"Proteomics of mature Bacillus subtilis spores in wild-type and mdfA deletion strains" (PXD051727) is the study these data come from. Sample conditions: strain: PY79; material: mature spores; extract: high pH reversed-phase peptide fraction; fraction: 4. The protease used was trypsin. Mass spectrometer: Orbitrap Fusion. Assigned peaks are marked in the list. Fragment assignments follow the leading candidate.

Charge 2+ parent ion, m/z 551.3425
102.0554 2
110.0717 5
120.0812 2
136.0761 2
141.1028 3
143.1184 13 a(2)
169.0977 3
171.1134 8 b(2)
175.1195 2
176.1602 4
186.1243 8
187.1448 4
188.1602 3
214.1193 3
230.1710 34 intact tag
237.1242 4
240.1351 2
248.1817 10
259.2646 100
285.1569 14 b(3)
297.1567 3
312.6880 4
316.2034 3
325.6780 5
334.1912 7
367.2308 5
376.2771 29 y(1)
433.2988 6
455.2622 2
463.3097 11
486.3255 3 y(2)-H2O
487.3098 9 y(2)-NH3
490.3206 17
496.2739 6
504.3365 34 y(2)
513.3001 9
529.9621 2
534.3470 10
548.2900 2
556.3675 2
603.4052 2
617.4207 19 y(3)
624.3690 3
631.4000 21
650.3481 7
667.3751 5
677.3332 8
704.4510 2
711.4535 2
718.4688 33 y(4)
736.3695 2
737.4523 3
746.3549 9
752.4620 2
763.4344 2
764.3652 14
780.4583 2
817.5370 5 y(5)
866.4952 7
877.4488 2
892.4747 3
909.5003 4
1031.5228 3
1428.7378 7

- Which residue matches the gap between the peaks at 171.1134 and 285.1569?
  It works out to 114.0435, which fits asparagine (N) (residue mass 114.0429).

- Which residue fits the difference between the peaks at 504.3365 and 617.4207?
  The difference is 113.0842, which corresponds to leucine or isoleucine (L/I), residue mass 113.0841.

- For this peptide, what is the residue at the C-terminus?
  Lysine (K)

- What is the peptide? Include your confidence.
  GLNVTIQK[TMT6plex], 99%

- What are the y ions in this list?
  y1, y2, y3, y4 and y5.

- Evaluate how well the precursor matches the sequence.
  The error is -4.7 ppm relative to the theoretical m/z of 551.3451.

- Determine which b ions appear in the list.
  b2 and b3.

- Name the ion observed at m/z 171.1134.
  m/z 171.1134, ion b(2), the first 2 residues (GL), charge 1+.